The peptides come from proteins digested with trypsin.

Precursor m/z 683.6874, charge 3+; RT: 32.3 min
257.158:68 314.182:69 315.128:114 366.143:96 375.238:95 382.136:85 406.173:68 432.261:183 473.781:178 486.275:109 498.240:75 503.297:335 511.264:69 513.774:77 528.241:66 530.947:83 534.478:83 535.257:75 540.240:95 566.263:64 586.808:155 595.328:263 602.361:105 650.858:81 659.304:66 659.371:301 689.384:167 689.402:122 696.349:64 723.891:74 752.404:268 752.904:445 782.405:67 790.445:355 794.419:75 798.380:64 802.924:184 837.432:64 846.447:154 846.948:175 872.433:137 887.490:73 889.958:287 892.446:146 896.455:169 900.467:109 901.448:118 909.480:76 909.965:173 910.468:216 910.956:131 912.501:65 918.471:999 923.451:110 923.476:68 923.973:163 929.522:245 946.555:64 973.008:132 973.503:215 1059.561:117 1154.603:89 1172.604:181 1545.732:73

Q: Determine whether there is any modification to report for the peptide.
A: Negative.

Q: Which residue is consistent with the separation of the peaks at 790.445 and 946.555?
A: A difference of 156.110 is observed; it matches arginine (R), residue mass 156.101.

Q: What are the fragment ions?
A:
m/z 375.24: y3
m/z 432.26: y4
m/z 503.30: y5
m/z 602.36: y6
m/z 689.40: y7
m/z 790.45: y8
m/z 946.56: y9
m/z 473.78: y9++
m/z 595.33: y11++
m/z 659.37: y12++
m/z 723.89: y13++
m/z 752.40: y14++
m/z 802.92: y15++
m/z 846.45: y16++
m/z 889.96: y17++
m/z 918.47: y18++
m/z 257.16: y2-NH3
m/z 486.28: y5-NH3
m/z 929.52: y9-NH3
m/z 1172.60: y11-NH3
m/z 586.81: y11-NH3++
m/z 650.86: y12-NH3++
m/z 794.42: y15-NH3++
m/z 837.43: y16-H2O++
m/z 909.48: y18-H2O++
m/z 909.97: y18-NH3++
m/z 528.24: b6-H2O
m/z 752.90: y14++ isotope
m/z 846.95: y16++ isotope
m/z 910.47: y18-NH3++ isotope

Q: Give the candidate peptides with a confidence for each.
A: NVGSSTGEKNERTSVAGTVR
How sure: confident, 99%

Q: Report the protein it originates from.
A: NAD-dependent protein deacetylase sirtuin-1 (SIRT1, Q96EB6), residues 602 to 621.

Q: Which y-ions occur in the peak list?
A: y3, y4, y5, y6, y7, y8, y9, y11, y12, y13, y14, y15, y16, y17 and y18.

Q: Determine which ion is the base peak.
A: The ion y18++ gives the peak at m/z 918.471; it corresponds to the last 18 residues (GSSTGEKNERTSVAGTVR), charge 2+.